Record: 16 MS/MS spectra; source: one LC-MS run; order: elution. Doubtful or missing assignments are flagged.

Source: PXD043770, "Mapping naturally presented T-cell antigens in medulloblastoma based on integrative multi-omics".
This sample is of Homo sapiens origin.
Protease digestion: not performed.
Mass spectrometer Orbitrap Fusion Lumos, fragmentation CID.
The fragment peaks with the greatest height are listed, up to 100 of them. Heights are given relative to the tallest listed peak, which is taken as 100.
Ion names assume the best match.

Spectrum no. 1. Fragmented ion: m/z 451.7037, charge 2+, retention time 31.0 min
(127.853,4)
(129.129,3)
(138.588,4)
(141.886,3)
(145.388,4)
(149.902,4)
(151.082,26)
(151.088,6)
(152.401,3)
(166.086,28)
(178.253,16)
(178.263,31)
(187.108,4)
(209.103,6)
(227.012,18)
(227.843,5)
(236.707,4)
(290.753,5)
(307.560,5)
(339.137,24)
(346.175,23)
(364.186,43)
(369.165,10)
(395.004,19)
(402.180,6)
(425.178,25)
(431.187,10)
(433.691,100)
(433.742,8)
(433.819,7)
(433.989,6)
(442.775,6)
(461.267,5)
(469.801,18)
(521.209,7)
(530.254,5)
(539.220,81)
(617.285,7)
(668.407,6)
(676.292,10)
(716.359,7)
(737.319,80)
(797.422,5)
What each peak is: 166.09 (y(1)), 209.10 (b(2)), 346.18 (y(3)-H2O), 364.19 (y(3)), 369.17 (b(8)++), 521.21 (b(6)-H2O), 539.22 (b(6)), 676.29 (y(7)-H2O), 737.32 (b(8))
Peptide matches:
1. AHSGGEPTF | 0.90

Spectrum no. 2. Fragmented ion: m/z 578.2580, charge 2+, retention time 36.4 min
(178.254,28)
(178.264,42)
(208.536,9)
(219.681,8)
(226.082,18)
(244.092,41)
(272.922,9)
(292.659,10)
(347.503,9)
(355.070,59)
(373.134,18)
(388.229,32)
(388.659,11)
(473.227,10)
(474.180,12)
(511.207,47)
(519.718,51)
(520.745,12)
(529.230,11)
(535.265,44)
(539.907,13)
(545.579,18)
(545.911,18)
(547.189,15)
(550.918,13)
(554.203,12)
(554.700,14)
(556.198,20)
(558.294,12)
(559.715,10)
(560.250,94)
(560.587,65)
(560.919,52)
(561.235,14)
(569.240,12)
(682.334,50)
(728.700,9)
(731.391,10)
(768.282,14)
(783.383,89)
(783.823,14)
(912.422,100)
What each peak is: 226.08 (b(2)-H2O), 244.09 (b(2)), 373.13 (b(3)), 388.23 (y(3)), 474.18 (b(4)), 511.21 (b(8)-NH3++), 519.72 (b(8)++), 535.27 (y(4)), 682.33 (y(5)), 768.28 (b(6)), 783.38 (y(6)), 912.42 (y(7))
Peptide matches:
1. NEETFM(ox)NRV | 0.99

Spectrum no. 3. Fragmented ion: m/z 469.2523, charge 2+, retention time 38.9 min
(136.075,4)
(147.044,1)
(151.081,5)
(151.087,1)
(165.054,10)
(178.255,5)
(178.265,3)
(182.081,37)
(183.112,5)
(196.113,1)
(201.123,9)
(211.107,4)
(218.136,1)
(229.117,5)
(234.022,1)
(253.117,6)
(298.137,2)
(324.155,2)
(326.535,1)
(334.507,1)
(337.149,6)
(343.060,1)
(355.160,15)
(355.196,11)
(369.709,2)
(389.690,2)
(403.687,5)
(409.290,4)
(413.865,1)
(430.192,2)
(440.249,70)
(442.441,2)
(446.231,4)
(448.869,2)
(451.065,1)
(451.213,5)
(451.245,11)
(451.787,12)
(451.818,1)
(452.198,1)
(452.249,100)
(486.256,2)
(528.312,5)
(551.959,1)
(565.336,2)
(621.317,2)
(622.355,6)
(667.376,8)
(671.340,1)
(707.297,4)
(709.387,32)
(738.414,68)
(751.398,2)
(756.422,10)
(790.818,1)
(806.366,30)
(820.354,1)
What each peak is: 136.08 (imm. Y), 182.08 (y(1)), 201.12 (a(2)), 211.11 (b(2)-H2O), 229.12 (b(2)), 253.12 (y(2)), 298.14 (b(3)-H2O), 324.16 (y(3)), 355.16 (b(4)-H2O), 355.20 (y(7)++), 369.71 (b(8)-H2O++), 452.25 (y(4)), 486.26 (b(5)), 565.34 (y(5)), 622.36 (y(6)), 667.38 (b(7)-H2O), 709.39 (y(7)), 738.41 (b(8)-H2O), 756.42 (b(8))
Peptide matches:
1. EVSGIKAAY | 0.99

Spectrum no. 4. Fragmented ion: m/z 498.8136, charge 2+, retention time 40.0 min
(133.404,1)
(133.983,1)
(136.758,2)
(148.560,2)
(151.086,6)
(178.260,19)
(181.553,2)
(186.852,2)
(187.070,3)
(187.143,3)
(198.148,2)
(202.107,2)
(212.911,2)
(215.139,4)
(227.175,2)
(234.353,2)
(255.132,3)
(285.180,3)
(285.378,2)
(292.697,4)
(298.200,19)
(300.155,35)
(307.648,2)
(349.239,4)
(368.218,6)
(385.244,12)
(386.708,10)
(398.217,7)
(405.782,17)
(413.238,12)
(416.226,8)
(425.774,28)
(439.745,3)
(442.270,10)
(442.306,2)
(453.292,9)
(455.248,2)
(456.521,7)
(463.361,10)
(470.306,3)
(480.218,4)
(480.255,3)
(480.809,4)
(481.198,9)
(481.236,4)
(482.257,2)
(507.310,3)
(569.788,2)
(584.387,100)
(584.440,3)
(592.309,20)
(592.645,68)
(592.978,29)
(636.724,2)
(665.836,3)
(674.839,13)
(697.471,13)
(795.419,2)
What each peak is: 187.07 (b(2)), 292.70 (y(5)++), 300.16 (b(3)), 349.24 (y(6)++), 385.24 (a(4)), 405.78 (y(7)++), 413.24 (b(4)), 453.29 (internal PARK), 470.31 (y(8)++), 584.39 (y(5)), 697.47 (y(6))
Peptide matches:
1. GELLPARKI | 0.80

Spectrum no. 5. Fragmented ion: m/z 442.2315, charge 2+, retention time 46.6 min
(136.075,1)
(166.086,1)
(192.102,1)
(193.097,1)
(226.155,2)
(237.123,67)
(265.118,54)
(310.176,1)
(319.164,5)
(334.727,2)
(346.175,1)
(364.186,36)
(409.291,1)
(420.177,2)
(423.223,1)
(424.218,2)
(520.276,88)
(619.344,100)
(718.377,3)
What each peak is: no assignments
Peptide matches: no reliable match

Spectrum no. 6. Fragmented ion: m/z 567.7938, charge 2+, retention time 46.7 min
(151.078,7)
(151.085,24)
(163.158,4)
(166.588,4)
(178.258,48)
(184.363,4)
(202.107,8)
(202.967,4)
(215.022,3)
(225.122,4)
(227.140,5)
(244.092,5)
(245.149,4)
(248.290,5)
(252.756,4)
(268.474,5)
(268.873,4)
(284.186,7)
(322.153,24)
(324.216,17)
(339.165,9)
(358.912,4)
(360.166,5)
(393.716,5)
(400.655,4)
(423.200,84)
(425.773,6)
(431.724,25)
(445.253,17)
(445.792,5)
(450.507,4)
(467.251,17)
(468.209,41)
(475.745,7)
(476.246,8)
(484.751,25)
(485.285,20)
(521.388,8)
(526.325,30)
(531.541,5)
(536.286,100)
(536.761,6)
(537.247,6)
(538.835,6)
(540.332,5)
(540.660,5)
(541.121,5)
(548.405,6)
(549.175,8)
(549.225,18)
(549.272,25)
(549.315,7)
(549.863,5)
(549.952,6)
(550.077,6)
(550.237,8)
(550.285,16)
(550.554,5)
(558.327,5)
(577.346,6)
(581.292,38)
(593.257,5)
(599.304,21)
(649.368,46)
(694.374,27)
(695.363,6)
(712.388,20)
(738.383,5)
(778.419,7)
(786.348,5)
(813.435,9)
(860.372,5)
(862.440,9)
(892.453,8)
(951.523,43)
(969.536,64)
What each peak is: 225.12 (b(2)-H2O), 244.09 (internal NE), 322.15 (y(2)), 339.17 (b(3)-H2O), 423.20 (y(3)), 468.21 (b(4)-H2O), 536.29 (y(4)), 581.29 (b(5)-H2O), 599.30 (b(5)), 649.37 (y(5)), 694.37 (b(6)-H2O), 695.36 (b(6)-NH3), 712.39 (b(6)), 778.42 (y(6)), 813.44 (b(7)), 892.45 (y(7)), 951.52 (b(8)-H2O), 969.54 (b(8))
Peptide matches:
1. ELNEIITRM(ox) | 0.98

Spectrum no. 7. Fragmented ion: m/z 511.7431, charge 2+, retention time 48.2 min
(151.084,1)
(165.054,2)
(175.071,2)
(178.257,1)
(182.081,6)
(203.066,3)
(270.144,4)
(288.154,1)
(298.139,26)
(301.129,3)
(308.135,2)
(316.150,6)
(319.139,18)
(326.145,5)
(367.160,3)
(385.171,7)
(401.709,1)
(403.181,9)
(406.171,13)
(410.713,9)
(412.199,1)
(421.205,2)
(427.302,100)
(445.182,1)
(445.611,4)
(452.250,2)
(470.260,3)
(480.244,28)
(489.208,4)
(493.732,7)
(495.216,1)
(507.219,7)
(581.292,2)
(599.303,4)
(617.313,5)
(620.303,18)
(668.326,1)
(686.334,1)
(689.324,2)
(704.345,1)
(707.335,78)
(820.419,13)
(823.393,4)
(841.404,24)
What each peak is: 175.07 (a(2)), 182.08 (y(1)), 203.07 (b(2)), 288.15 (a(3)), 298.14 (b(3)-H2O), 301.13 (y(2)-H2O), 308.14 (internal TSH-H2O), 316.15 (b(3)), 319.14 (y(2)), 326.15 (internal TSH), 385.17 (b(4)-H2O), 401.71 (y(7)-H2O++), 403.18 (b(4)), 406.17 (y(3)), 410.71 (y(7)++), 412.20 (b(8)-H2O++), 421.21 (b(8)++), 489.21 (y(4)-H2O), 507.22 (y(4)), 599.30 (b(6)-H2O), 617.31 (b(6)), 620.30 (y(5)), 686.33 (b(7)-H2O), 689.32 (y(6)-H2O), 704.35 (b(7)), 707.34 (y(6)), 820.42 (y(7)), 823.39 (b(8)-H2O), 841.40 (b(8))
Peptide matches:
1. DSISITSHY | 0.99

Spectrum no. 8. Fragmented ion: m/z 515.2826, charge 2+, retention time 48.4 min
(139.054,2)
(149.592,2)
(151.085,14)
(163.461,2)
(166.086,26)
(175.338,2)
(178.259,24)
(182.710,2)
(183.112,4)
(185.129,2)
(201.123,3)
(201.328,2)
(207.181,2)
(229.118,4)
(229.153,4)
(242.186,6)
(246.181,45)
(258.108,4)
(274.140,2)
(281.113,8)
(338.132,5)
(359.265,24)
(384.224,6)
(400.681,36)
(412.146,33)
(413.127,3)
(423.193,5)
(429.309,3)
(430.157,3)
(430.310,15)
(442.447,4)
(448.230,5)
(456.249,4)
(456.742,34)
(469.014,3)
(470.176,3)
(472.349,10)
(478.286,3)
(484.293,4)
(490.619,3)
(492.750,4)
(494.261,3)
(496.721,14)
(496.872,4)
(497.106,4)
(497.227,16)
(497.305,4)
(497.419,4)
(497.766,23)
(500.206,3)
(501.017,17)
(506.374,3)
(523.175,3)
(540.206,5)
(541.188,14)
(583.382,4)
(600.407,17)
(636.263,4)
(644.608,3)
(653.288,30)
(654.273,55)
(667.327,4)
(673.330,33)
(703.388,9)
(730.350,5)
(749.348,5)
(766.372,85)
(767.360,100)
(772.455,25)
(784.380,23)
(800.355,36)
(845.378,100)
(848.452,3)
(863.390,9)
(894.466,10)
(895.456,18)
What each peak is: 229.15 (y(2)-NH3), 242.19 (internal LK), 246.18 (y(2)), 258.11 (b(2)), 359.27 (y(3)), 412.15 (b(4)-H2O), 413.13 (b(4)-NH3), 430.16 (b(4)), 448.23 (b(8)-NH3++), 456.74 (b(8)++), 472.35 (y(4)), 540.21 (b(5)-H2O), 541.19 (b(5)-NH3), 583.38 (y(5)-NH3), 600.41 (y(5)), 653.29 (b(6)-H2O), 654.27 (b(6)-NH3), 766.37 (b(7)-H2O), 767.36 (b(7)-NH3), 772.46 (y(7)), 784.38 (b(7)), 894.47 (b(8)-H2O), 895.46 (b(8)-NH3)
Peptide matches:
1. QEGDQILKV | 0.99

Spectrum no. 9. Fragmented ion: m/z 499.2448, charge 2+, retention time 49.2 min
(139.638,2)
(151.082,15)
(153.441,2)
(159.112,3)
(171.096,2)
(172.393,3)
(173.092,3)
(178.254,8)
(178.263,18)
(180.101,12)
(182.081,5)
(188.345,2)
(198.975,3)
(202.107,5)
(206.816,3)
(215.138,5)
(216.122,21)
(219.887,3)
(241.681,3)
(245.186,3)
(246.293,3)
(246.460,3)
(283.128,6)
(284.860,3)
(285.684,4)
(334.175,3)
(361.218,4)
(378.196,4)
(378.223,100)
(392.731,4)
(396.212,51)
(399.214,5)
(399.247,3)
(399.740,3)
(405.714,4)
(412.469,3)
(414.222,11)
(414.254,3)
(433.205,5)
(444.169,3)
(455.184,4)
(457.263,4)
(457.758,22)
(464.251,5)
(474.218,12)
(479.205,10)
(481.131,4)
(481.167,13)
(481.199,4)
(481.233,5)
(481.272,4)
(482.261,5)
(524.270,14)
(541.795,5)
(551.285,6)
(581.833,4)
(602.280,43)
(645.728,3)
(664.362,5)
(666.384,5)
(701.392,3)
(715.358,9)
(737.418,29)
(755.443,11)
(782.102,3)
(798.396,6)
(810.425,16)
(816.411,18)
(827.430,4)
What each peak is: 182.08 (y(1)), 283.13 (y(2)), 396.21 (y(3)), 474.22 (b(5)), 524.27 (y(4)), 602.28 (b(6)), 715.36 (b(7)), 798.40 (b(8)-H2O), 816.41 (b(8))
Peptide matches:
1. ETTAAQLTY | 0.98

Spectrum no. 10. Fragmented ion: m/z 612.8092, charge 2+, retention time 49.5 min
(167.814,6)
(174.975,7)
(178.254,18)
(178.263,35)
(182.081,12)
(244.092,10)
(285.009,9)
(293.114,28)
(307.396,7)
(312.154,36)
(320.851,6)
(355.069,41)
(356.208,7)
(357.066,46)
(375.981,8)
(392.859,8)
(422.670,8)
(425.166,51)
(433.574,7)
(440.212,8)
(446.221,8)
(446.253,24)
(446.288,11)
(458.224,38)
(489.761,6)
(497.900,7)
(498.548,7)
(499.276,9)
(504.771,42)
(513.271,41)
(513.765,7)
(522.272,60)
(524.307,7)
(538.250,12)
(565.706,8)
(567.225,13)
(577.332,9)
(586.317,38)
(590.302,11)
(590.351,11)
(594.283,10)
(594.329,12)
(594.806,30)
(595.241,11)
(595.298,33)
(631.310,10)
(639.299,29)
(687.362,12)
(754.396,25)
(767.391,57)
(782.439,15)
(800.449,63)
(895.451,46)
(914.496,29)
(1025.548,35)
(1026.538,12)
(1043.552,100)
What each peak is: 182.08 (y(1)), 244.09 (internal NE), 293.11 (y(2)-H2O), 312.15 (b(3)-H2O), 425.17 (y(3)), 440.21 (b(4)-H2O), 458.22 (b(4)), 504.77 (y(8)++), 513.27 (b(9)-H2O++), 522.27 (b(9)++), 538.25 (y(4)), 586.32 (b(5)), 639.30 (y(5)), 687.36 (b(6)), 767.39 (y(6)), 782.44 (b(7)-H2O), 800.45 (b(7)), 895.45 (y(7)), 914.50 (b(8))
Peptide matches:
1. DTIQKTINEY | 0.99

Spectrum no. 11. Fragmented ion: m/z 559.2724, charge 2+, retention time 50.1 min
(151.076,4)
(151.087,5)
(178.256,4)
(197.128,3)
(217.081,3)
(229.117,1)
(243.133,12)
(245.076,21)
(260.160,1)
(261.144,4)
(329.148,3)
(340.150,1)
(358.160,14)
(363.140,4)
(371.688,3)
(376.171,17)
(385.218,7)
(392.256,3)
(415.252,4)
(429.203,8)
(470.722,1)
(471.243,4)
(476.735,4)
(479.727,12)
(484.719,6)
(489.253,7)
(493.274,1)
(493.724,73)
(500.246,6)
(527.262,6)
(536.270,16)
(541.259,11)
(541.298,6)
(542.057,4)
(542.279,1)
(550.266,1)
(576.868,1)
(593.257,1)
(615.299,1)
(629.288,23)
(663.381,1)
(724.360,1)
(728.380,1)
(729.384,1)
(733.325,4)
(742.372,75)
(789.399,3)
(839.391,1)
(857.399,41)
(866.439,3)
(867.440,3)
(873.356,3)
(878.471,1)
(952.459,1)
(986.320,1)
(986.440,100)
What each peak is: 217.08 (internal DE-CO), 229.12 (internal EV), 243.13 (y(2)-H2O), 245.08 (internal DE), 261.14 (y(2)), 358.16 (y(3)-H2O), 371.69 (b(6)++), 376.17 (y(3)), 385.22 (b(3)), 429.20 (b(7)++), 471.24 (y(4)-H2O), 484.72 (b(8)-H2O++), 489.25 (y(4)), 493.72 (b(8)++), 500.25 (b(4)), 550.27 (p-H2O++), 629.29 (b(5)), 724.36 (b(6)-H2O), 733.33 (y(6)), 742.37 (b(6)), 839.39 (b(7)-H2O), 857.40 (b(7)), 986.44 (b(8))
Peptide matches:
1. REVDEIDEI | 0.99

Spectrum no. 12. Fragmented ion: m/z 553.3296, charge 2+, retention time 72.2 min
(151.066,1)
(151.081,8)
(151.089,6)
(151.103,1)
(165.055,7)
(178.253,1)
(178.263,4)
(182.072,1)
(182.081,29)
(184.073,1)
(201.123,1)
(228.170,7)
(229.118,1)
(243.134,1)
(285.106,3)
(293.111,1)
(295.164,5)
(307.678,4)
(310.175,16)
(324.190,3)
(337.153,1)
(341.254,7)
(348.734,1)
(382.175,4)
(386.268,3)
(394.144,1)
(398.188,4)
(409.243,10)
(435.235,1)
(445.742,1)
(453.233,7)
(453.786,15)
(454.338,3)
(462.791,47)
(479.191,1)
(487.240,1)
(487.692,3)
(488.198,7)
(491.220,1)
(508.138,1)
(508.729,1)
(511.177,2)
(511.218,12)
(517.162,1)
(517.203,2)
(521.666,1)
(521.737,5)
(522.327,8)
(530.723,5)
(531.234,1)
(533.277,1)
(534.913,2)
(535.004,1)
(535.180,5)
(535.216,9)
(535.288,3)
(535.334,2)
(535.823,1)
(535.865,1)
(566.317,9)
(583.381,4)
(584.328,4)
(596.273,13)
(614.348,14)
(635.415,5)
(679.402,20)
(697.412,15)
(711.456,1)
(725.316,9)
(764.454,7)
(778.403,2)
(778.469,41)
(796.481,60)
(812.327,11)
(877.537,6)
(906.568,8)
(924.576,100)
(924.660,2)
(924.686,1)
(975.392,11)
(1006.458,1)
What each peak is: 182.08 (y(1)), 201.12 (a(2)), 228.17 (internal VK), 229.12 (b(2)), 243.13 (internal IE), 310.18 (y(2)), 324.19 (b(3)-H2O), 341.25 (internal IVK), 409.24 (y(3)), 453.23 (b(4)-H2O), 453.79 (b(8)-H2O++), 454.34 (internal LIVK), 462.79 (b(8)++), 522.33 (y(4)), 566.32 (b(5)-H2O), 584.33 (b(5)), 635.42 (y(5)), 679.40 (b(6)-H2O), 697.41 (b(6)), 764.45 (y(6)), 778.47 (b(7)-H2O), 796.48 (b(7)), 877.54 (y(7)), 906.57 (b(8)-H2O), 924.58 (b(8))
Peptide matches:
1. EVIELIVKY | 0.99
Probably mixed in: FAYEGPM(ox)YL/2 at m/z 553.75, with 295.16 (y(2)), 382.18 (b(3)), 511.22 (b(4)), 596.27 (y(5)), 725.32 (y(6)), 812.33 (b(7)), 975.39 (b(8))

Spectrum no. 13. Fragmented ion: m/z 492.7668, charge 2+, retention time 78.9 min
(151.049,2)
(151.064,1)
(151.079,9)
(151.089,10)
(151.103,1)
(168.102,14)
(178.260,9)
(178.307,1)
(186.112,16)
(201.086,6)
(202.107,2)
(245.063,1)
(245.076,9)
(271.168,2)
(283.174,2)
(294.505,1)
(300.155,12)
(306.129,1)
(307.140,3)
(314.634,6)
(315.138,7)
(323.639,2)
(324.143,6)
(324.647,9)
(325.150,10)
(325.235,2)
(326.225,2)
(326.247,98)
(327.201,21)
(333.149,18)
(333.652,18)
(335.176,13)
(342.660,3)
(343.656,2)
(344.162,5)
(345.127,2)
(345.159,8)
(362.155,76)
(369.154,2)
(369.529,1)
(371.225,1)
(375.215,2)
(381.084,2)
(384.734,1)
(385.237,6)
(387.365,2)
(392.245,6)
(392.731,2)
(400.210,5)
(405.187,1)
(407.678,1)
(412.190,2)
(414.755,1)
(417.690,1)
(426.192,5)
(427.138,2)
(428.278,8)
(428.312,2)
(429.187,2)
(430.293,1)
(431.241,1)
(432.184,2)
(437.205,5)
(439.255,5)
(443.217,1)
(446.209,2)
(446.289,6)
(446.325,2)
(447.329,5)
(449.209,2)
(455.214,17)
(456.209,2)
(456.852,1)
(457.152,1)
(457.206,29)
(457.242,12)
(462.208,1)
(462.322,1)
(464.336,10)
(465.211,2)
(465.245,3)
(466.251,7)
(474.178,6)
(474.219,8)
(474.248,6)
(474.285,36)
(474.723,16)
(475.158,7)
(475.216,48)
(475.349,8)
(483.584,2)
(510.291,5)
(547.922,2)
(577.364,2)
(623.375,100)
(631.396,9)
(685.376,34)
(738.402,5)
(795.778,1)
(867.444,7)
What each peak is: 201.09 (b(2)), 300.16 (b(3)), 362.16 (y(3)), 439.26 (internal EVPL), 510.29 (b(5)), 623.38 (b(6)), 685.38 (y(6)), 738.40 (b(7)), 867.44 (b(8))
Peptide matches:
1. AEVPLLDEV | 0.99

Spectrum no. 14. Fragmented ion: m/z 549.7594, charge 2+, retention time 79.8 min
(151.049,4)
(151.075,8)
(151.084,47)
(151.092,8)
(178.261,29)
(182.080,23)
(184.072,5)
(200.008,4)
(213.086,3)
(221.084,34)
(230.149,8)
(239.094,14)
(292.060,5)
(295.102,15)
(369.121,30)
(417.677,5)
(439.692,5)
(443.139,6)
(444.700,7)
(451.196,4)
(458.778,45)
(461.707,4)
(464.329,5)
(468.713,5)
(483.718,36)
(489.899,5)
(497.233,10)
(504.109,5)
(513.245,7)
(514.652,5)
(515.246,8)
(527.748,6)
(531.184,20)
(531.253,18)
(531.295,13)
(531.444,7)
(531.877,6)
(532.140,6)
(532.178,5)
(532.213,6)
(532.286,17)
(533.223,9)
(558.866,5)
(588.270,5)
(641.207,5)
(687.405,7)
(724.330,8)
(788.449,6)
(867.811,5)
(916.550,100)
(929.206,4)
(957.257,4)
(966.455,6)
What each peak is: no assignments
Peptide matches: no peptide assigned

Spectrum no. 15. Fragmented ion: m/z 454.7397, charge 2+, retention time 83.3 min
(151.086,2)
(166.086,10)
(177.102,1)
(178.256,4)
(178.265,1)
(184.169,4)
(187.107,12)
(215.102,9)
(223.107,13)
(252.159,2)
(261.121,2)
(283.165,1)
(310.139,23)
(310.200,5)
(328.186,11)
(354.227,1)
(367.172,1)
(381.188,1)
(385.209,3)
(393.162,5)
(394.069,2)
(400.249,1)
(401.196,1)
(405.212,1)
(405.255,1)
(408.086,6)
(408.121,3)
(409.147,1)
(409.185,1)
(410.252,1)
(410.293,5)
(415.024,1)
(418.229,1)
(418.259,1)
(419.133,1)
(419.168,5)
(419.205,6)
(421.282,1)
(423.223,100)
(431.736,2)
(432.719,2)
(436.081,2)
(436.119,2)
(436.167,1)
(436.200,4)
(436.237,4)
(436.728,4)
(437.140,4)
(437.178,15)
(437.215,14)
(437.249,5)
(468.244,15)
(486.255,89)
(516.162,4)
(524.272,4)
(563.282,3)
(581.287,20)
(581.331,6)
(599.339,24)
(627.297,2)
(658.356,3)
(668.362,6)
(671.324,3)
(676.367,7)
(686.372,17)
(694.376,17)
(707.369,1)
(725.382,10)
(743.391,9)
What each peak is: 166.09 (y(1)), 187.11 (a(2)), 215.10 (b(2)), 223.11 (y(2)), 310.14 (y(3)), 328.19 (b(3)), 385.21 (b(4)), 405.21 (y(4)-H2O), 423.22 (y(4)), 468.24 (b(5)-H2O), 486.26 (b(5)), 524.27 (y(5)), 563.28 (y(6)-H2O), 581.29 (y(6)), 581.33 (b(6)-H2O), 599.34 (b(6)), 668.36 (b(7)-H2O), 676.37 (y(7)-H2O), 686.37 (b(7)), 694.38 (y(7)), 725.38 (b(8)-H2O), 743.39 (b(8))
Peptide matches:
1. DVIGTLSGF | 0.99

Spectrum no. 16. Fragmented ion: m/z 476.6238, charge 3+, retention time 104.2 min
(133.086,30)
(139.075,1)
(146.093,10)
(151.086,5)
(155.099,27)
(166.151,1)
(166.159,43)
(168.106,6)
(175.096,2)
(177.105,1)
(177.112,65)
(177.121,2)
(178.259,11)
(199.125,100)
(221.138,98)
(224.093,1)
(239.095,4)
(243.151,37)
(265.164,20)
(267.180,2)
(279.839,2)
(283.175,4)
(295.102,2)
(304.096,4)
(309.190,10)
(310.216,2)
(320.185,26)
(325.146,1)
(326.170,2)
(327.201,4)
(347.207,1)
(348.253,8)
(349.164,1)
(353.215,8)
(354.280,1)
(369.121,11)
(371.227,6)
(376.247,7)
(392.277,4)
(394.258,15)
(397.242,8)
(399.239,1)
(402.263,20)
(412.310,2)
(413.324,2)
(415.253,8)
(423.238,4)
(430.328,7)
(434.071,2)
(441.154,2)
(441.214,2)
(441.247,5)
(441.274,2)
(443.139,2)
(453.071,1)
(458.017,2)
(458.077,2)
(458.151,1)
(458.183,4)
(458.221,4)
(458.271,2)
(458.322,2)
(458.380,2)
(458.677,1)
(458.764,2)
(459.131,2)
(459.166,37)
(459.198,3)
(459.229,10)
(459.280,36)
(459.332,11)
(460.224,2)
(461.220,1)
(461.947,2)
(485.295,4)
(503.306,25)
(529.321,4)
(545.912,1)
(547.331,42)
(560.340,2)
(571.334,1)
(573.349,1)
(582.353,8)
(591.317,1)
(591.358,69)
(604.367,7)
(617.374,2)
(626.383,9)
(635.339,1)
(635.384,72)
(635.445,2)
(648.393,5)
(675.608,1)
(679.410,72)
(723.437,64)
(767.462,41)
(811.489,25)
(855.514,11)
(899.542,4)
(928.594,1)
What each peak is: no assignments
Peptide matches: none found